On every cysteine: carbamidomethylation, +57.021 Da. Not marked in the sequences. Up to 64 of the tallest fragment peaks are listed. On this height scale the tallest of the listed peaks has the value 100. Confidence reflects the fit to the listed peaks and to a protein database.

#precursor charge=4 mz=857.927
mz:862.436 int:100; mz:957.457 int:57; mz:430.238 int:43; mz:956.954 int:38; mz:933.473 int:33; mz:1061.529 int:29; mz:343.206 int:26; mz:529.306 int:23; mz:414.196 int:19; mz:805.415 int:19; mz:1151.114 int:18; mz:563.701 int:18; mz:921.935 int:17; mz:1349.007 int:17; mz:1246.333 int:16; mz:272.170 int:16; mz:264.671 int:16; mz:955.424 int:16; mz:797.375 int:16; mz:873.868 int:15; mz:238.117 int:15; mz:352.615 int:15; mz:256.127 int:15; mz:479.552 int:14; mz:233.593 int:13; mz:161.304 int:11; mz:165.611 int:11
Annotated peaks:
272.170 → y2 +PR
343.206 → y3 +A
430.238 → y4 +S
529.306 → y5 +V
805.415 → y7 +EF
862.436 → y8 +G
933.473 → y9 +A
1061.529 → y11 +GA
414.196 → b5
956.954 → b19 2+
238.117 → int. APS-H2O
256.127 → int. APS
957.457 → b19 2+ 13C
Proposed sequence: AGVDAADVLGFDLMTHDLAPSAVTGAAGEFVSAPR
Confidence: 90%
Monoisotopic mass: 3427.6718 Da
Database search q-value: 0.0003
Source protein: Probable M18 family aminopeptidase 2 (apeB, I7FLC6)
Location: 190-224

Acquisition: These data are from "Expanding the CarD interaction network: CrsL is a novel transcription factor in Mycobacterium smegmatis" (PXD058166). The sample was prepared from Mycolicibacterium smegmatis. FLAG pull-downs were used to find interaction partners of the essential transcription factor CarD and of ApeB in Mycobacterium smegmatis. Eluates from CarD-FLAG, ApeB-FLAG and untagged wild-type strains were analysed at exponential and stationary growth phase, one run each. Conditions of this sample: material: cells; genotype: ApeB-FLAG; treatment: anhydrotetracycline induction; dose: 10 ng/mL anhydrotetracycline; time: exponential phase (6 h); medium: Middlebrook 7H9 with 0.2% glycerol and 0.05% Tween 80; extract: anti-FLAG immunoprecipitation eluate. The sample was digested using trypsin. Tandem mass spectra were obtained on Orbitrap Fusion Lumos by means of HCD fragmentation.